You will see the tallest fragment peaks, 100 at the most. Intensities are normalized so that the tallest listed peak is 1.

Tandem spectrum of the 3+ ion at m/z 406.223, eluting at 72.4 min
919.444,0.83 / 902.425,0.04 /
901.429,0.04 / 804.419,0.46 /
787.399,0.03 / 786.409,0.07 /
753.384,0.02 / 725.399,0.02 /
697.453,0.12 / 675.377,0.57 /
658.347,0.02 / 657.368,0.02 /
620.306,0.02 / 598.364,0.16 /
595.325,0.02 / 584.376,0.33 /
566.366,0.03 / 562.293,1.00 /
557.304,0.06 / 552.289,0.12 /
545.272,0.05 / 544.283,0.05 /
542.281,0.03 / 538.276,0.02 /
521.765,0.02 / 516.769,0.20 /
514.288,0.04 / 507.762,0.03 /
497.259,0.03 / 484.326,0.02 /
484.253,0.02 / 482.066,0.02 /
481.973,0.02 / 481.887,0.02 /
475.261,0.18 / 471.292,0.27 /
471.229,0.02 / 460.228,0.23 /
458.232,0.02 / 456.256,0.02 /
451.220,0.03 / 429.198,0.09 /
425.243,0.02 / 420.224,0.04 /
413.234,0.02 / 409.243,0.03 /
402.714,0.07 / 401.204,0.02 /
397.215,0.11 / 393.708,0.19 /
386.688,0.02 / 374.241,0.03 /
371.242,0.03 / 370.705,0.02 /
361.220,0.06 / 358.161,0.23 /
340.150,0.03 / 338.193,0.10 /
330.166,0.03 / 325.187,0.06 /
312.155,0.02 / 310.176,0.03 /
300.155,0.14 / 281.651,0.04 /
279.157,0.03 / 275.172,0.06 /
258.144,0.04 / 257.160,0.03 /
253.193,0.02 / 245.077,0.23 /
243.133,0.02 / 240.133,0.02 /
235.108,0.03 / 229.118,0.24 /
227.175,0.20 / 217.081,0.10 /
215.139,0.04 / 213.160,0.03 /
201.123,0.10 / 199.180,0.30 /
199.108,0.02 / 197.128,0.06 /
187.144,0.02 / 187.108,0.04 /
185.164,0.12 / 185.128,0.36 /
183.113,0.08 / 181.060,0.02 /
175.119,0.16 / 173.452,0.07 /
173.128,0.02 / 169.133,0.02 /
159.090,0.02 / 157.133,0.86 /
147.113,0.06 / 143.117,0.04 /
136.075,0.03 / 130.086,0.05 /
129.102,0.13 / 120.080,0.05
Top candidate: IALDELSNK(cm)R
Match probability: 0.75
Runners-up: something unlisted 0.25
Precursor neutral mass: 1215.647 Da
Peaks accounted for: 175.119: y1; 361.220: y2; 475.261: y3; 562.293: y4; 281.651: y4(2+); 675.377: y5; 338.193: y5(2+); 804.419: y6; 402.714: y6(2+); 919.444: y7; 460.228: y7(2+); 516.769: y8(2+); 552.289: y9(2+); 185.128: b2; 413.234: b4; 542.281: b5; 458.232: y3-NH3; 544.283: y4-H2O; 545.272: y4-NH3; 657.368: y5-H2O; 658.347: y5-NH3; 786.409: y6-H2O; 787.399: y6-NH3; 393.708: y6-H2O(2+); 901.429: y7-H2O; 902.425: y7-NH3; 451.220: y7-H2O(2+); 507.762: y8-H2O(2+); 157.133: a2; 514.288: a5; 173.128: int(LS-CO); 183.113: int(LS-H2O); 201.123: int(LS); 215.139: int(EL-CO); 217.081: int(DE-CO); 229.118: int(LD); 243.133: int(EL); 245.077: int(DE); 300.155: int(ALD); 312.155: int(ELS-H2O); 330.166: int(ELS); 340.150: int(LDE-H2O); 358.161: int(LDE); 429.198: int(ALDE)

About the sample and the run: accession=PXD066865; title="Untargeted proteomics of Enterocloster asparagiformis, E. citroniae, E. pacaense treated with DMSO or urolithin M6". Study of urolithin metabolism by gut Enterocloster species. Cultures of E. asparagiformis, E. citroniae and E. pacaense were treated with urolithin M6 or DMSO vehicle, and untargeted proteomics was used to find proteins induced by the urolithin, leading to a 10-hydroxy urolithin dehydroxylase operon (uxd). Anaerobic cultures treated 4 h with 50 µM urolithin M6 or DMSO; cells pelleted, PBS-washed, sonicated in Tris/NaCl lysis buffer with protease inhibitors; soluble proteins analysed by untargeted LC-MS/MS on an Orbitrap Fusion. Digestion enzyme: trypsin. Instrument of acquisition: Orbitrap Fusion.